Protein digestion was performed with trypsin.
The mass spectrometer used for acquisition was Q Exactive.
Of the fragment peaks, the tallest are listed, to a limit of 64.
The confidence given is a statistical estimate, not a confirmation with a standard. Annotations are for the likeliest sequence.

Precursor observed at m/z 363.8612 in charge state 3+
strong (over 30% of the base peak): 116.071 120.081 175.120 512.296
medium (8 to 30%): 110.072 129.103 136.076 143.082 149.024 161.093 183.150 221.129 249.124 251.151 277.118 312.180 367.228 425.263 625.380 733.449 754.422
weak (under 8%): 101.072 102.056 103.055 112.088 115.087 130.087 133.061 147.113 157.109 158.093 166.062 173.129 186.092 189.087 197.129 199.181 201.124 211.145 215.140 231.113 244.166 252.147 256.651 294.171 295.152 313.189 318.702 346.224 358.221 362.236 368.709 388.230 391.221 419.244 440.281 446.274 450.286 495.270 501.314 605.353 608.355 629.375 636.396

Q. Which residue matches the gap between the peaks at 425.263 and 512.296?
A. Subtraction gives 87.033, which matches the residue mass of serine (S) (87.032).

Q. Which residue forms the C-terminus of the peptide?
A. R, that is, arginine.

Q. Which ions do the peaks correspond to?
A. {"175.120": "y1", "312.180": "y2", "425.263": "y3", "512.296": "y4", "256.651": "y4 2+", "625.380": "y5", "754.422": "y6", "252.147": "y6 3+", "189.087": "b2", "157.109": "y1-H2O", "158.093": "y1-NH3", "295.152": "y2-NH3", "495.270": "y4-NH3", "608.355": "y5-NH3", "368.709": "y6-H2O 2+", "161.093": "a2", "173.129": "internal-IS-CO", "201.124": "internal-IS", "221.129": "internal-TF-CO", "231.113": "internal-TF-H2O", "249.124": "internal-TF", "251.151": "internal-LH", "277.118": "internal-FE", "102.056": "immonium E", "110.072": "immonium H", "112.088": "immonium R-NH3", "120.081": "immonium F"}

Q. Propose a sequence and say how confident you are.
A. STFEISLHR 0.99